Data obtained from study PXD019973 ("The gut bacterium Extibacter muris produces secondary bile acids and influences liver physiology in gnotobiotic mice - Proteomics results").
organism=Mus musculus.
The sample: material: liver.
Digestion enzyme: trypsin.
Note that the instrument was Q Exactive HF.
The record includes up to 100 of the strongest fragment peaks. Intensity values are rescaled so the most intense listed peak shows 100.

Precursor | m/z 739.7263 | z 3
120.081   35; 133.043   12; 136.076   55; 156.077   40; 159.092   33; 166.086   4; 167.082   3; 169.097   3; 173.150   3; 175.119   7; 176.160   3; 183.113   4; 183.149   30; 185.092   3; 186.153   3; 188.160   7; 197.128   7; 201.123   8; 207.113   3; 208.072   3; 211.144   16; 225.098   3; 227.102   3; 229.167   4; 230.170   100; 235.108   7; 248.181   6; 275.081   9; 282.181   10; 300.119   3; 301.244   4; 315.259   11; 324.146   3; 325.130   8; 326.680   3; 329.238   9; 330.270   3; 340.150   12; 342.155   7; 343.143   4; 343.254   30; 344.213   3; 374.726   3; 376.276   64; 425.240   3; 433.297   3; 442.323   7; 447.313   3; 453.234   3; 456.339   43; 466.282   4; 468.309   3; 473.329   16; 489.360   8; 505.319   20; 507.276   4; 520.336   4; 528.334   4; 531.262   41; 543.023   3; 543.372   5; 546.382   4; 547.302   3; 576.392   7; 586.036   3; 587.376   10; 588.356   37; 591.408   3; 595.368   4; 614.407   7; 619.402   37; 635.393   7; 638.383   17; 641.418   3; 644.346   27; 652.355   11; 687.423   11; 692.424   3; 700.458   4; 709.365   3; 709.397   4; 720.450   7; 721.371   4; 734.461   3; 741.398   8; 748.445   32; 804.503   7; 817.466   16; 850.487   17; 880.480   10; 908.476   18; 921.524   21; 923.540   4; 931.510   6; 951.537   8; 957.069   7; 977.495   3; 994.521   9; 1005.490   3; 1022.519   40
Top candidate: (tmt)-LLYEC(cam)NPIAYVM(ox)EK(tmt), 99%
Modifications: a TMT 6/10/11-plex tag on the N-terminus, carbamidomethylation on C5, oxidation on M12 and a TMT 6/10/11-plex tag on K14; Formula: C95[13C]8H163N19[15N]2O28S2; Theoretical neutral mass: 2216.1627 Da; Intensity explained: 51%; Backbone bonds with an ion: 9 of 13; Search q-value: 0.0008; Order not fixed by the main ion series: P7-V11
Labelled peaks: 230.170 cleaved tag, 376.276 y1, 136.076 Y immonium, 456.339 b2, 1022.519 b6, 588.356 y3-CH4SO, 619.402 b3, 748.445 b4, 343.254 b1, 921.524 y6-CH4SO, 505.319 y2, 908.476 b5, 850.487 y5-CH4SO, 133.043 C(cam) immonium, 315.259 a1, 652.355 y3, 687.423 y4-CH4SO, 880.480 a5, 282.181 internal PIA, 994.521 a6, 720.450 a4, 1005.490 b6-NH3, 591.408 a3, 326.680 y3(2+)